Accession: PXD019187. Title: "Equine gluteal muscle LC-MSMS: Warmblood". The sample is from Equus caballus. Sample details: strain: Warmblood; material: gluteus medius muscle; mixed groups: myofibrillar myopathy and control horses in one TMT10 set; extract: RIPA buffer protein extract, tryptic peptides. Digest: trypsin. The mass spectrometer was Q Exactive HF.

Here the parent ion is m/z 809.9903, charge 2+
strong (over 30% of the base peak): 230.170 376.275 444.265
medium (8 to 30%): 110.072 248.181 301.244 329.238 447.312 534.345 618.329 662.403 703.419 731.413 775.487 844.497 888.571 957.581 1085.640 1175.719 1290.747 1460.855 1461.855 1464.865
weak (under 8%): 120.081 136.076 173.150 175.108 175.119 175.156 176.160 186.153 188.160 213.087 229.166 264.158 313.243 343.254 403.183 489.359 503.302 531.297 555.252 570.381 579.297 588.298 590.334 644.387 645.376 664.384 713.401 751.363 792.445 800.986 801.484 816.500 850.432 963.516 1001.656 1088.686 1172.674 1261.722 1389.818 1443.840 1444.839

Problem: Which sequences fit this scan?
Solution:
#1 [+229.1629]-VDSSLLLQSAK[+229.1629] | firm, 99%

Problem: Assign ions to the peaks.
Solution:
mz,ion
376.275,y1
447.312,y2
534.345,y3
662.403,y4
775.487,y5
888.571,y6
1001.656,y7
1088.686,y8
1175.719,y9
1290.747,y10
329.238,b1
444.265,b2
531.297,b3
618.329,b4
731.413,b5
844.497,b6
957.581,b7
1085.640,b8
1172.674,b9
644.387,y4-18
645.376,y4-17
713.401,b5-18
301.244,a1
503.302,a3
590.334,a4
703.419,a5
816.500,a6
800.986,prec-18(2+)
801.484,prec-17(2+)
403.183,int(DSSL)
230.170,intact tag

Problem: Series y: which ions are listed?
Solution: y1, y2, y3, y4, y5, y6, y7, y8, y9 and y10.

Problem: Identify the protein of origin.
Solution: Gamma-sarcoglycan (SGCG, F6WMD3), residues 117 to 127.